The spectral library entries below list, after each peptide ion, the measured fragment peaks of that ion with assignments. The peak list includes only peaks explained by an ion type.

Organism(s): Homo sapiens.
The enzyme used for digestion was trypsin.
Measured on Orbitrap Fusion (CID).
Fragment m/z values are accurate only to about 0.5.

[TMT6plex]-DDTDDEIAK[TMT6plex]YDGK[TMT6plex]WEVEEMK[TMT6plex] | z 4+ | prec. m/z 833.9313
376.30 26 y1
676.30 28 b4
718.76 24 b13+++
731.41 25 b9++
812.78 93 b10++
848.37 56 y15+++
864.31 30 y5
870.51 100 b11++
920.49 47 b6
936.60 36 y11++
986.64 48 b19+++
Certainty: near certain, 99%

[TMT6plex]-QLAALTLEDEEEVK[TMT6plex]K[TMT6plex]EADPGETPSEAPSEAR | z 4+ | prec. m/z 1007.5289
630.23 3 y6
901.09 100 b18+++
1044.28 2 y10
1327.48 27 y13
1328.46 14 y13 iso1
1350.58 4 b18++
Certainty: near certain, 99%